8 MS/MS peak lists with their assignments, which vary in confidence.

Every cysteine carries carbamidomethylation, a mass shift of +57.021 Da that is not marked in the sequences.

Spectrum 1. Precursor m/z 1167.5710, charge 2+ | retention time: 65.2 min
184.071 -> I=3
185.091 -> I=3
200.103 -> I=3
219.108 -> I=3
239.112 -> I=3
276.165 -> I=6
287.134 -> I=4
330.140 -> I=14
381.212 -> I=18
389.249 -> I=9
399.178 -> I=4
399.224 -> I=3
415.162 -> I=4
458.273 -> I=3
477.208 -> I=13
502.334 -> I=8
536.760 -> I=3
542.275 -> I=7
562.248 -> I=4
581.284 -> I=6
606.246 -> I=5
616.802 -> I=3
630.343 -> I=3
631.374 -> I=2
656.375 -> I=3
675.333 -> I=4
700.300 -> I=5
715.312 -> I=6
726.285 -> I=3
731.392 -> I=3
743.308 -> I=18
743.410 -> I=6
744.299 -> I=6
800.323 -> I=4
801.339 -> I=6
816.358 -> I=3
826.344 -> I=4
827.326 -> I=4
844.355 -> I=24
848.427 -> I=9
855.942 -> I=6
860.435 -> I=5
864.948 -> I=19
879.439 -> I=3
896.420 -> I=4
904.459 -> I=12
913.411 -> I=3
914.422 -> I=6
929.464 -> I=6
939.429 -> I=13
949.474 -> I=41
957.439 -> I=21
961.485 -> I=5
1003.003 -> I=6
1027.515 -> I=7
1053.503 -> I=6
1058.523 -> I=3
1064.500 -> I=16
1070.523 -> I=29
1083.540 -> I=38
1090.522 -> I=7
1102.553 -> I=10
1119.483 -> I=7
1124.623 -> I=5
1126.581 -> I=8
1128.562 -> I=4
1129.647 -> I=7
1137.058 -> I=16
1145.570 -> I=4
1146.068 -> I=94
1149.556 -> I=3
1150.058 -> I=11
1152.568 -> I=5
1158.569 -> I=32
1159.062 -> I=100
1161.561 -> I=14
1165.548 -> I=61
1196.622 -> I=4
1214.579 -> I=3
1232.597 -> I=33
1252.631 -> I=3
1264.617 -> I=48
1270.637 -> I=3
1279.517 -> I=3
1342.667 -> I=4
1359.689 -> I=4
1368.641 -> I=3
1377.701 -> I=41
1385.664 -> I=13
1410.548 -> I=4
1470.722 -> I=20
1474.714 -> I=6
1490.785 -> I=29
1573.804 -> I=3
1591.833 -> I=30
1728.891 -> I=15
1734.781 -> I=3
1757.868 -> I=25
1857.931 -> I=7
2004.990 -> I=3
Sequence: [+43.0058]-SAQFEHTLLVTDTGCEILTR
Estimated probability: 0.99
Not ruled out: none
Modifications: carbamylation on the N-terminus
Formula: C99H160N28O35S
Mass error: -2.0 ppm
Taxon: Homo sapiens
Order taken from the database: A2-Q3, G14-C15, T19-R20
Assigned peaks: 276.17 y2; 389.25 y3; 502.33 y4; 631.37 y5; 848.43 y7; 949.47 y8; 1064.50 y9; 1165.55 y10; 1264.62 y11; 1377.70 y12; 1490.79 y13; 1591.83 y14; 1728.89 y15; 864.95 y15 2+; 1857.93 y16; 929.46 y16 2+; 2004.99 y17; 1003.00 y17 2+; 1102.55 y19 2+; 330.14 b3; 477.21 b4; 606.25 b5; 743.31 b6; 844.36 b7; 957.44 b8; 1070.52 b9; 1270.64 b11; 1385.66 b12; 1359.69 y12-H2O; 855.94 y15-H2O 2+; 1058.52 y18-NH3 2+; 184.07 b2-H2O; 726.29 b6-NH3; 826.34 b7-H2O; 827.33 b7-NH3; 939.43 b8-H2O; 1053.50 b9-NH3; 1152.57 b10-NH3; 1252.63 b11-H2O; 1368.64 b12-NH3; 715.31 a6; 816.36 a7; 1158.57 parent-H2O 2+; 1159.06 parent-NH3 2+; 200.10 internal AQ; 239.11 internal HT

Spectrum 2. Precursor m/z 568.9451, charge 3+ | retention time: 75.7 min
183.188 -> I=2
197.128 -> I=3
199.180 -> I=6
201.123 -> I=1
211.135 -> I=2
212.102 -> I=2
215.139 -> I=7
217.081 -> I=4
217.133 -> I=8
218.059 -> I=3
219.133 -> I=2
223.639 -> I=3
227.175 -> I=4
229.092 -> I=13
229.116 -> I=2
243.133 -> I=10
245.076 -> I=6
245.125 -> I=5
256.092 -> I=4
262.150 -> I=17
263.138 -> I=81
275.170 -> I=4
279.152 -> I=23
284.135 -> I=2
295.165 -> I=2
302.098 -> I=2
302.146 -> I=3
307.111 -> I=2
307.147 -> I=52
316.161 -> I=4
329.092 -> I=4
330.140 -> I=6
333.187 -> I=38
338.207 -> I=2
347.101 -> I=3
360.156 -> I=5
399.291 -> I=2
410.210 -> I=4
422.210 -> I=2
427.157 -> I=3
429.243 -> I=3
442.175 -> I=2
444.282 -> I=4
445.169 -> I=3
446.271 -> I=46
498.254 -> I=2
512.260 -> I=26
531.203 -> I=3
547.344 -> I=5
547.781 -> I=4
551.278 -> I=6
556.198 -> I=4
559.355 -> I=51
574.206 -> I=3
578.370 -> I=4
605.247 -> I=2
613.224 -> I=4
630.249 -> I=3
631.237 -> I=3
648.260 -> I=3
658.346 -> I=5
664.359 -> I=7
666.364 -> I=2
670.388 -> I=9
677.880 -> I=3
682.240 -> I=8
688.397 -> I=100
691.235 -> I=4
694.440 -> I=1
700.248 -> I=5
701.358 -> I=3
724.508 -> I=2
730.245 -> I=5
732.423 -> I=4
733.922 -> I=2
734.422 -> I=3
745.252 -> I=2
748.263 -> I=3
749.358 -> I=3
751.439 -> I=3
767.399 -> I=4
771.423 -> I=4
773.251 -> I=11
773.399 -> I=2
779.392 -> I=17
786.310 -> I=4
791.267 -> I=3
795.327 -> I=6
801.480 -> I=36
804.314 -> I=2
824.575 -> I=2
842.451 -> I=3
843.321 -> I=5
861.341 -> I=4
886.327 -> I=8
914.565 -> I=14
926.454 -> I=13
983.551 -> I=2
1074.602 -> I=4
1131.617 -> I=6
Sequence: [+43.0058]-GAGTDEGCLIEILASR
Estimated probability: 0.99
Not ruled out: none
Modifications: carbamylation on the N-terminus
Formula: C69H117N21O27S
Mass error: -0.8 ppm
Taxon: Homo sapiens
Order taken from the database: G1-G3, S15-R16
Assigned peaks: 262.15 y2; 333.19 y3; 446.27 y4; 223.64 y4 2+; 559.36 y5; 688.40 y6; 801.48 y7; 914.57 y8; 1074.60 y9; 1131.62 y10; 229.09 b3; 330.14 b4; 445.17 b5; 574.21 b6; 791.27 b8; 245.13 y2-NH3; 316.16 y3-NH3; 429.24 y4-NH3; 670.39 y6-H2O; 427.16 b5-H2O; 556.20 b6-H2O; 613.22 b7-H2O; 773.25 b8-H2O; 886.33 b9-H2O; 302.15 a4; 199.18 internal LI-CO; 215.14 internal IE-CO; 217.08 internal TD; 218.06 internal GC; 227.18 internal LI; 243.13 internal IE; 245.08 internal DE; 302.10 internal DEG; 329.09 internal EGC-H2O; 347.10 internal EGC

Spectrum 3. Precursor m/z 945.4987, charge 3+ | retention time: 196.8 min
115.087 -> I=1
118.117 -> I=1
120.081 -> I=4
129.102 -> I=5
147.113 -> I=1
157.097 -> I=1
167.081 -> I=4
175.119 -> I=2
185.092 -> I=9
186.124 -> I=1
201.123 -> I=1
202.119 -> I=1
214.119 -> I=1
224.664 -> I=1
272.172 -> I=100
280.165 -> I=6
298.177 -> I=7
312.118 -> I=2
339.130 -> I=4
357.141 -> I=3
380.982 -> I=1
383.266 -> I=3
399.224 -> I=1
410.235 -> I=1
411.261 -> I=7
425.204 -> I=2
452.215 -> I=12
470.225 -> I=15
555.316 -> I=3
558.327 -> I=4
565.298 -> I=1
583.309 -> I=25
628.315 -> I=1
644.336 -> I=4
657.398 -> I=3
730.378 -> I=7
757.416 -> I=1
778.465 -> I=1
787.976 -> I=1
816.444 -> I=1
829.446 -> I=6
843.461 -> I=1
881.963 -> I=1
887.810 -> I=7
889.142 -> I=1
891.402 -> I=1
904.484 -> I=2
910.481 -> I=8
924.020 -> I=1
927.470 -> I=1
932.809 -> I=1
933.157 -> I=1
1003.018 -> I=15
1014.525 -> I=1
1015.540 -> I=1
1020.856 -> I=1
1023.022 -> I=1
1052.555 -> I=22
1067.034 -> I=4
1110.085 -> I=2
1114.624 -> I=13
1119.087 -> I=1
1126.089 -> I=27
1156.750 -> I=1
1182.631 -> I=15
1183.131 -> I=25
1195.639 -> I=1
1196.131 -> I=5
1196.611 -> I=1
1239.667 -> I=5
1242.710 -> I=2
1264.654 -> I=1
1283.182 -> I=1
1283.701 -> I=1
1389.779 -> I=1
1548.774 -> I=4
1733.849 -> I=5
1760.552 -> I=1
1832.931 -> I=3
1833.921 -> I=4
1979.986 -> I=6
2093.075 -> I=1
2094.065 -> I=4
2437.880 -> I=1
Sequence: GDPSLLFVNAGMNQFKPIFLGTVDPR as its M+1 isotope
Estimated probability: 0.90
Not ruled out: none
Modifications: none
Formula: C130H201N33O36S
Taxon: Homo sapiens
Order taken from the database: G1-D2, P3-S4, N9-A10, N13-Q14, P17-I18, G21-D24
Assigned peaks: 175.12 y1; 272.17 y2; 644.34 y6; 757.42 y7; 904.48 y8; 1114.62 y10; 1242.71 y11; 1389.78 y12; 816.44 y14 2+; 881.96 y15 2+; 910.48 y16 2+; 1003.02 y18 2+; 1052.56 y19 2+; 1126.09 y20 2+; 1182.63 y21 2+; 887.81 y24 3+; 357.14 b4; 470.23 b5; 583.31 b6; 730.38 b7; 829.45 b8; 1014.53 b10; 339.13 b4-H2O; 452.22 b5-H2O; 565.30 b6-H2O; 555.32 a6; 157.10 internal PS-CO; 167.08 internal PS-H2O; 185.09 internal PS; 186.12 internal VN-CO; 201.12 internal SL; 214.12 internal VN; 280.17 internal PSL-H2O; 298.18 internal PSL; 411.26 internal PSLL; 558.33 internal PSLLF; 657.40 internal PSLLFV; 120.08 Imm-F; 1183.13 y21 2+ isotope

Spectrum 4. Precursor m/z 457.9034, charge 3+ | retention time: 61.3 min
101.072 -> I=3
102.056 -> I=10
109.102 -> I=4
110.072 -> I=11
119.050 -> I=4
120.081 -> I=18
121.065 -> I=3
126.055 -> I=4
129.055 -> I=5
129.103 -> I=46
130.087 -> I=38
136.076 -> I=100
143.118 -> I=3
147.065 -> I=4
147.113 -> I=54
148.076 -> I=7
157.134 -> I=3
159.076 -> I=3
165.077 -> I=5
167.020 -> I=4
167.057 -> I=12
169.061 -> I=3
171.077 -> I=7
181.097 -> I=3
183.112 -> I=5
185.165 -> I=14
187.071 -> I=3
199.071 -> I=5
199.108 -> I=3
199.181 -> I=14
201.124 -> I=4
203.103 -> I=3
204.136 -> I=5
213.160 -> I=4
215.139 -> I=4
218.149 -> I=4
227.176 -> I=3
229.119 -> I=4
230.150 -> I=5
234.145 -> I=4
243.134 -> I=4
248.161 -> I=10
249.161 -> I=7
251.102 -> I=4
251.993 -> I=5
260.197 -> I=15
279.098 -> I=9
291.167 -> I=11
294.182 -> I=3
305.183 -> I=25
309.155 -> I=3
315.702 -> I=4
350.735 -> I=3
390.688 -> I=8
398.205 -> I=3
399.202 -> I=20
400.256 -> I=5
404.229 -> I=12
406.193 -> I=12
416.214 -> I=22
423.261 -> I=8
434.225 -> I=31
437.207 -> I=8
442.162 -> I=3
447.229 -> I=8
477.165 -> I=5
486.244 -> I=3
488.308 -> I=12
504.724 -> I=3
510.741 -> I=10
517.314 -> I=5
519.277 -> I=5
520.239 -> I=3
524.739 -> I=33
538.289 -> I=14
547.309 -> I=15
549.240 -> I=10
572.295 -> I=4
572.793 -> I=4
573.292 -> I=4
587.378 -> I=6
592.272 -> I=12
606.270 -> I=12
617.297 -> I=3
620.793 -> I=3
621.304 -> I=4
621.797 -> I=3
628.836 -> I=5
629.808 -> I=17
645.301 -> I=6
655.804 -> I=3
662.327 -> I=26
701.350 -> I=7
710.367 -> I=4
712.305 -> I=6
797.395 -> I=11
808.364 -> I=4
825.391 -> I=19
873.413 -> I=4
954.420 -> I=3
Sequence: LN[+0.9840]RYNYIEGTK
Estimated probability: 0.99
Not ruled out: none
Modifications: deamidation on N2
Formula: C61H94N16O20
Mass error: +3.9 ppm
Taxon: Homo sapiens
Order taken from the database: R3-N5
Assigned peaks: 147.11 y1; 248.16 y2; 305.18 y3; 434.23 y4; 547.31 y5; 710.37 y6; 572.30 y9 2+; 629.81 y10 2+; 229.12 b2; 662.33 b5; 825.39 b6; 129.10 y1-H2O; 130.09 y1-NH3; 230.15 y2-H2O; 416.21 y4-H2O; 645.30 b5-NH3; 808.36 b6-NH3; 201.12 a2; 797.40 a6; 159.08 internal GT; 169.06 internal EG-H2O; 187.07 internal EG; 215.14 internal IE-CO; 243.13 internal IE; 520.24 internal NYIE; 549.24 internal N[+0.9840]RYN; 102.06 Imm-E; 136.08 Imm-Y; 572.79 y9 2+ isotope; 573.29 y9 2+ 2nd isotope

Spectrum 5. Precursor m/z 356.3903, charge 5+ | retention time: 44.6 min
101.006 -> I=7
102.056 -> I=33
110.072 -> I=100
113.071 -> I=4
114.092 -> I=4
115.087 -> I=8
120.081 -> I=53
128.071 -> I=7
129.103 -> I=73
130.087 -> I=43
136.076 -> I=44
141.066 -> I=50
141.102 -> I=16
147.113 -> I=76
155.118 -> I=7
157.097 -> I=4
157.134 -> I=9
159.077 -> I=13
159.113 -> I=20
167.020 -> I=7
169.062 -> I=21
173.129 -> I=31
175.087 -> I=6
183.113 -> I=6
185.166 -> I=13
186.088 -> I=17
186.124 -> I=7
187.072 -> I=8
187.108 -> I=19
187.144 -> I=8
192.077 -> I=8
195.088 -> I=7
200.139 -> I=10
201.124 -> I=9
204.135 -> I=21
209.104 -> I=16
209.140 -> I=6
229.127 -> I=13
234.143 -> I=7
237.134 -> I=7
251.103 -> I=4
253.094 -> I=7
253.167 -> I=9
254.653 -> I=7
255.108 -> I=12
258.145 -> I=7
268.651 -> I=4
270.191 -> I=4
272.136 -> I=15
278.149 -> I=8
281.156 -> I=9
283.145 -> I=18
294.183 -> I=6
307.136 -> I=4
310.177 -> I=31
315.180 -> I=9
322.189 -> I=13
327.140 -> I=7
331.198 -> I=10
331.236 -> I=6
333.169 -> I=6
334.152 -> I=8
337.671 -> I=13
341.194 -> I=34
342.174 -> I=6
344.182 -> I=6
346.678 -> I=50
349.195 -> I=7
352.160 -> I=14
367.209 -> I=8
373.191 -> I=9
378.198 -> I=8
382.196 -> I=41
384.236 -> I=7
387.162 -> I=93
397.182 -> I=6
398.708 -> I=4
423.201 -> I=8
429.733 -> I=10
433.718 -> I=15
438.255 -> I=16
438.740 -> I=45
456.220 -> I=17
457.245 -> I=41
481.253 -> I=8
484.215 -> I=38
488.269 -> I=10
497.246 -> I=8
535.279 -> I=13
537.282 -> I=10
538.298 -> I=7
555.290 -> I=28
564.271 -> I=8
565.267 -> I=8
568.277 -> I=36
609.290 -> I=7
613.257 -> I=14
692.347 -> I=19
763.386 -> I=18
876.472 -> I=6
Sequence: ANIRNM[+15.9949]SVIAHVDHGK
Estimated probability: 0.99
Not ruled out: none
Modifications: oxidation on M6
Formula: C74H124N26O23S
Mass error: +5.5 ppm
Taxon: Homo sapiens
Order taken from the database: A1-N2, I3-S7
Assigned peaks: 147.11 y1; 204.14 y2; 341.19 y3; 456.22 y4; 555.29 y5; 278.15 y5 2+; 692.35 y6; 346.68 y6 2+; 763.39 y7; 382.20 y7 2+; 876.47 y8; 438.74 y8 2+; 488.27 y9 2+; 186.09 b2; 129.10 y1-H2O; 130.09 y1-NH3; 186.12 y2-H2O; 187.11 y2-NH3; 537.28 y5-H2O; 337.67 y6-H2O 2+; 373.19 y7-H2O 2+; 429.73 y8-H2O 2+; 169.06 b2-NH3; 535.28 b10-NH3 2+; 322.19 internal IAH; 352.16 internal HVD; 384.24 internal NIR; 423.20 internal AHVD; 110.07 Imm-H

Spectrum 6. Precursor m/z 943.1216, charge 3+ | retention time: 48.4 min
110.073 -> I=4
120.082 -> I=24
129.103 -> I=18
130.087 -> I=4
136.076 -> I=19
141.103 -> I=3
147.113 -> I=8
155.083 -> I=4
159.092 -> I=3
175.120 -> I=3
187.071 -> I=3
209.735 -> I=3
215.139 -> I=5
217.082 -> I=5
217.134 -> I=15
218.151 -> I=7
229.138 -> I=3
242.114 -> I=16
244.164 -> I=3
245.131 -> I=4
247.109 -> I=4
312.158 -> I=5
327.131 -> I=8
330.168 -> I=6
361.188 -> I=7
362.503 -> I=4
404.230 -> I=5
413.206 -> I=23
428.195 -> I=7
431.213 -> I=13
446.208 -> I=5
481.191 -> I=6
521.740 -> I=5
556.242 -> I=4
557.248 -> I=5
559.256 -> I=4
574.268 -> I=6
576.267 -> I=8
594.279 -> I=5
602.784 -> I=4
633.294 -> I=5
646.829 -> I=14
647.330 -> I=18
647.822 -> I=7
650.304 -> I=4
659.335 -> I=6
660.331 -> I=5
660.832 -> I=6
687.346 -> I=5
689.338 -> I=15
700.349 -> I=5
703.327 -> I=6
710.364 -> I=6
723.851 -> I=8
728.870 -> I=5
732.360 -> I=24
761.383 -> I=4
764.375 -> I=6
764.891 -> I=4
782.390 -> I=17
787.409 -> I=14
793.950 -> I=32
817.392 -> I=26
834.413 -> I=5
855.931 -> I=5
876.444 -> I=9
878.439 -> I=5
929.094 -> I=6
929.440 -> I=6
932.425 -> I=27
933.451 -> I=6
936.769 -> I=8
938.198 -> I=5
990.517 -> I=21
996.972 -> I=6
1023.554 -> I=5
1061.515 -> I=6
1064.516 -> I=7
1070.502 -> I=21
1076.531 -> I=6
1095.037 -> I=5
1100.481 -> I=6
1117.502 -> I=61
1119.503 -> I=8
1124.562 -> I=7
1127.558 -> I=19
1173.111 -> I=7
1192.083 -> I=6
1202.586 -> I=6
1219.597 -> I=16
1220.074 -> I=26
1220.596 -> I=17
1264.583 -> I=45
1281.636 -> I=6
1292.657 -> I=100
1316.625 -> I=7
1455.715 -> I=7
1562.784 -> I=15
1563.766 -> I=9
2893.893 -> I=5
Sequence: SGPFGQLFRPDNFIFGQ[+0.9840]TGAGNNWAK
Estimated probability: 0.80
Not ruled out: SGPFGQLFRPDNFIFGQTGAGNNWAK as its M+1 isotope, probability 0.15
Taxon: Homo sapiens
Assigned peaks under the best match: 147.11 y1; 218.15 y2; 404.23 y3; 689.34 y6; 817.39 y8; 1127.56 y20 2+; 242.11 b3; 446.21 b5; 574.27 b6; 687.35 b7; 834.41 b8; 990.52 b9; 1202.59 b11; 1316.63 b12; 732.36 b13 2+; 129.10 y1-H2O; 130.09 y1-NH3; 428.20 b5-H2O; 556.24 b6-H2O; 650.30 b12-NH3 2+; 723.85 b13-NH3 2+; 996.97 b18-H2O 2+; 1061.52 b20-NH3 2+; 327.13 internal PDN; 120.08 Imm-F; 159.09 Imm-W

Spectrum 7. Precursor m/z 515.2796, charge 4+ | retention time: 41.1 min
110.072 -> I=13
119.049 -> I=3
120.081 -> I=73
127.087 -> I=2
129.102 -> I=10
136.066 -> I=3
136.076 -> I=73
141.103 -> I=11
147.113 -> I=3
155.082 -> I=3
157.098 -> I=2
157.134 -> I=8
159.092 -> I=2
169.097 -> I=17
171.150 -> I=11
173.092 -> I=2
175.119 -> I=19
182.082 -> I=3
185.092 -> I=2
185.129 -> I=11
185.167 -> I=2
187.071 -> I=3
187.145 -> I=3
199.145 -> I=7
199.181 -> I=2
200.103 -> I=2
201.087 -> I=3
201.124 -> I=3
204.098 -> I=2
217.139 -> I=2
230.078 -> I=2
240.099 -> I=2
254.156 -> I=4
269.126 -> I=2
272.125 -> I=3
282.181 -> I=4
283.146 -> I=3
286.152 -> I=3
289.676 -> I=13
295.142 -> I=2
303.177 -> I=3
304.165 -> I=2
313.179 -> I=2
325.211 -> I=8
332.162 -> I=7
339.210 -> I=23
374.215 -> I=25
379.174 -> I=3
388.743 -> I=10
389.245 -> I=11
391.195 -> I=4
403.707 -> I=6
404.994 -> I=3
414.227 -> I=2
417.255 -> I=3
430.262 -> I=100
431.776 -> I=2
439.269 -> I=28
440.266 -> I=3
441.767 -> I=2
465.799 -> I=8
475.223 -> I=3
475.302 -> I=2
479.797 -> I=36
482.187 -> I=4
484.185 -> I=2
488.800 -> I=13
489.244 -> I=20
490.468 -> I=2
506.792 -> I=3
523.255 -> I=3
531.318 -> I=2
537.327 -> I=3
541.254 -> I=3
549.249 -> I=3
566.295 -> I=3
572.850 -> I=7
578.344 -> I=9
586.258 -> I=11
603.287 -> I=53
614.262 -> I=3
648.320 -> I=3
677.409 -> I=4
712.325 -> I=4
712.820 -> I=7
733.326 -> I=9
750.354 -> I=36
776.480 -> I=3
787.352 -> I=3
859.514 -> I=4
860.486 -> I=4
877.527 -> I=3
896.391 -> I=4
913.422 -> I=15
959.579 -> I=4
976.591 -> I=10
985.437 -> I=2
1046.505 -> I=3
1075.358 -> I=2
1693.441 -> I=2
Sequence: [+42.0106]-KVTHAVVTVPAYFNDAQR
Estimated probability: 0.90
Not ruled out: none
Modifications: acetylation on the N-terminus
Formula: C93H144N26O27
Mass error: +9.6 ppm
Taxon: Homo sapiens
Order taken from the database: K1-V9, P10-A11
Assigned peaks: 175.12 y1; 303.18 y2; 374.22 y3; 489.24 y4; 603.29 y5; 750.35 y6; 913.42 y7; 541.25 y9 2+; 286.15 y2-NH3; 586.26 y5-NH3; 733.33 y6-NH3; 896.39 y7-NH3; 959.58 b9-H2O; 141.10 internal PA-CO; 169.10 internal PA; 171.15 internal VV-CO; 187.07 internal DA; 199.15 internal VV; 200.10 internal AQ; 201.12 internal VT; 230.08 internal ND; 332.16 internal PAY; 110.07 Imm-H; 120.08 Imm-F; 136.08 Imm-Y

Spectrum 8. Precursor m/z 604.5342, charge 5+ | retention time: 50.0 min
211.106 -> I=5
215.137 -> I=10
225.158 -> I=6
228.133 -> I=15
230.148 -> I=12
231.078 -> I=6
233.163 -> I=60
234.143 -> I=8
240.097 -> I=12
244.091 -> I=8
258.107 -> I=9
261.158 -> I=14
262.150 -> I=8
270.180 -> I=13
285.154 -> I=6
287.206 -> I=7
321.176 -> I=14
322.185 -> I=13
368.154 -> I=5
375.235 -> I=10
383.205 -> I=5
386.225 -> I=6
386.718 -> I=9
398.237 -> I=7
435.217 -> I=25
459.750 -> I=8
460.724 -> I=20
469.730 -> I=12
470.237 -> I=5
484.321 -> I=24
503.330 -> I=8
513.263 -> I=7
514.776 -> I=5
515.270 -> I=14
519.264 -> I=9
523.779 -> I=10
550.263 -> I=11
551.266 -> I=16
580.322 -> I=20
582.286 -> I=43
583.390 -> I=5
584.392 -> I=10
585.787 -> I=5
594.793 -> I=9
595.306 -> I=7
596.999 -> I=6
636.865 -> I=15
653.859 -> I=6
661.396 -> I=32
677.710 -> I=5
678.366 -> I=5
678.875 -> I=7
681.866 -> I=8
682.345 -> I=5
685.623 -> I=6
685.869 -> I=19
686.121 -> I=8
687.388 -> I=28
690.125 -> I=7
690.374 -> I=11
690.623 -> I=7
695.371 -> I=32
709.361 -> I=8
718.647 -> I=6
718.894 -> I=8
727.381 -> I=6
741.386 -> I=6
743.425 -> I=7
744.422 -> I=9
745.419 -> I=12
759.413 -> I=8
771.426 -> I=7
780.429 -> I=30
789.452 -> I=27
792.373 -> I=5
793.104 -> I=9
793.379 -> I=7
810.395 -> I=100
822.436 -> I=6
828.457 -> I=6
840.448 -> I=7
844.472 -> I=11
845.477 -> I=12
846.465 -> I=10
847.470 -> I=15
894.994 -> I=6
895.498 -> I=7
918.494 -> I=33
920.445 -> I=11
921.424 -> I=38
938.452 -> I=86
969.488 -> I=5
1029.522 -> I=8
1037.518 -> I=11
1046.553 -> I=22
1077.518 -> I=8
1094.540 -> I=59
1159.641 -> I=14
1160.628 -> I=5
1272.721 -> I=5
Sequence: FLEQQNKVLETKWTLLQEQGTKTVR as its M+1 isotope
Estimated probability: 0.85
Not ruled out: none
Modifications: none
Formula: C135H221N37O41
Taxon: Homo sapiens
Order taken from the database: F1-L2, E3-V8, L9-E10, G20-T21, T23-R25
Assigned peaks: 375.24 y3; 503.33 y4; 661.40 y6; 789.45 y7; 918.49 y8; 459.75 y8 2+; 1046.55 y9; 523.78 y9 2+; 1159.64 y10; 580.32 y10 2+; 1272.72 y11; 636.87 y11 2+; 687.39 y12 2+; 780.43 y13 2+; 844.47 y14 2+; 894.99 y15 2+; 597.00 y15 3+; 677.71 y17 3+; 261.16 b2; 386.23 y7-H2O 2+; 386.72 y7-NH3 2+; 1029.52 y9-NH3; 514.78 y9-H2O 2+; 515.27 y9-NH3 2+; 678.88 y12-NH3 2+; 771.43 y13-H2O 2+; 233.16 a2; 895.50 y15 2+ isotope

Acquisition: Sample source (organism): Homo sapiens. Enzyme used for proteolysis: trypsin. The peptide ions were fragmented by HCD.